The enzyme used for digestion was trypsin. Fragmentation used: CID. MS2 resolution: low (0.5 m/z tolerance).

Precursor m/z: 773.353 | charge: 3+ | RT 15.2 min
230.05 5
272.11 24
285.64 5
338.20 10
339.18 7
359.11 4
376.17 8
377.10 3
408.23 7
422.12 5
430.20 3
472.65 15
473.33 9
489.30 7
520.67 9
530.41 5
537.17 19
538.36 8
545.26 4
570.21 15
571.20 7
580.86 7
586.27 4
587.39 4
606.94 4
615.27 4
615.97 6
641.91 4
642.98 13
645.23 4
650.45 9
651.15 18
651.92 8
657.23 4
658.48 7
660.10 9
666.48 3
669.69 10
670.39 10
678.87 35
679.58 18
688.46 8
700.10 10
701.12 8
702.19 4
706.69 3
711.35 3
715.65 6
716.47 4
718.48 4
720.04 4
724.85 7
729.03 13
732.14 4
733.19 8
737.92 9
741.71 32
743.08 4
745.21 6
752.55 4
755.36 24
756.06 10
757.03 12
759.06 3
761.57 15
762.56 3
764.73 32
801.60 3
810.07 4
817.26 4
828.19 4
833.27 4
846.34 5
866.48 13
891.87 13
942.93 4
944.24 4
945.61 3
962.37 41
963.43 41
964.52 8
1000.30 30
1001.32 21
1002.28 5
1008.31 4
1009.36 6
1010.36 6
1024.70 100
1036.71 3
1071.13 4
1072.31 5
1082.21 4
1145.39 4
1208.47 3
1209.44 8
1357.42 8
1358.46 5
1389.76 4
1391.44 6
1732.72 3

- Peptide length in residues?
  19 residues in total.

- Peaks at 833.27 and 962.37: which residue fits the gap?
  The match is glutamate (E): gap 129.10, residue mass 129.04.

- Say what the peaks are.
  422.12 (y3), 430.20 (b2), 489.30 (a3), 537.17 (y4), 538.36 (y4 13C), 580.86 (b9++), 586.27 (b4-H2O), 651.15 (b11-H2O++ or b11-NH3++), 660.10 (b11++), 669.69 (y12-H2O++), 678.87 (y12++), 679.58 (b12-H2O++), 688.46 (b12++), 700.10 (y5), 828.19 (y6), 833.27 (b6), 891.87 (b15++), 962.37 (b7), 1000.30 (y8)

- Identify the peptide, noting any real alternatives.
  (+229.16)-SLSSQTEPTSAGDQYDC(+57.02)SR
Estimated probability: 99%